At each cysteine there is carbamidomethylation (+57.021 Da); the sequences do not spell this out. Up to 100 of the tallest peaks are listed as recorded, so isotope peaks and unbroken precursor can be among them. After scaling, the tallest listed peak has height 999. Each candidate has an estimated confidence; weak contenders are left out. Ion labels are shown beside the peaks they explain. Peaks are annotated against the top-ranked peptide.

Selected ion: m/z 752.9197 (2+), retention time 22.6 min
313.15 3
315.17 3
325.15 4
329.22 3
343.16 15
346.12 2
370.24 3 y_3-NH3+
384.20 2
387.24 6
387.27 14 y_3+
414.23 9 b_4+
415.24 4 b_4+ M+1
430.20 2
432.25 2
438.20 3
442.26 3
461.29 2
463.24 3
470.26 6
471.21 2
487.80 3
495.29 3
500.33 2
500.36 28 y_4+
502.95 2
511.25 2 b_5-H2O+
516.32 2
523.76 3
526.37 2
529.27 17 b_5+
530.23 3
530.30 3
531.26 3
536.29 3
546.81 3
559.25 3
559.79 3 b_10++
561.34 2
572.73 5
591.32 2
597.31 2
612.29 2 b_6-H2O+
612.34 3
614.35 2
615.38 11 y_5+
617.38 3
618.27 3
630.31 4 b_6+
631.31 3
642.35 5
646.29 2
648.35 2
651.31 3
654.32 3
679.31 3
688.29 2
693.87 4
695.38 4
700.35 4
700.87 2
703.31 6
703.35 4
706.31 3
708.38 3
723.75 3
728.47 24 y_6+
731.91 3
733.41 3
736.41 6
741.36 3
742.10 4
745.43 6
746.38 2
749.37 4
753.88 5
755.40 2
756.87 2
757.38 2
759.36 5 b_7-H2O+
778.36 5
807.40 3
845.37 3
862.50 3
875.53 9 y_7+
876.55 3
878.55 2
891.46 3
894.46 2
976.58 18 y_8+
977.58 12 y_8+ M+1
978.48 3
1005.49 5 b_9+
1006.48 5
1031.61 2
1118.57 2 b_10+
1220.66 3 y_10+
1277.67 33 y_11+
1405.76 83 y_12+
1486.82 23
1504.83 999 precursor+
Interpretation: VKGEDTFLDLIVR
Match confidence: 0.99
Source protein: UTP--glucose-1-phosphate uridylyltransferase (Amuc_1741, B2UMK3) | Species: Akkermansia muciniphila | Measured neutral mass: 1503.825 Da | Order taken from the database: I11-R13

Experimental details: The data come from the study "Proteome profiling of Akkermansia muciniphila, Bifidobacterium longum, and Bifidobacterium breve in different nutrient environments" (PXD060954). The sample comes from Akkermansia muciniphila ATCC BAA-835. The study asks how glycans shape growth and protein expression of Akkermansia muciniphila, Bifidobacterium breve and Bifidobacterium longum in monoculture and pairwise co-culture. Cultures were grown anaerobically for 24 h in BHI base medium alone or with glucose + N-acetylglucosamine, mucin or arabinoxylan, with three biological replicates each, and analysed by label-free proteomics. Conditions of this sample: strain: ATCC BAA-835; treatment: monoculture; medium: BHI base medium; material: cell pellet; time: 24 h. The peptides come from proteins digested with trypsin. Data were collected on timsTOF Pro.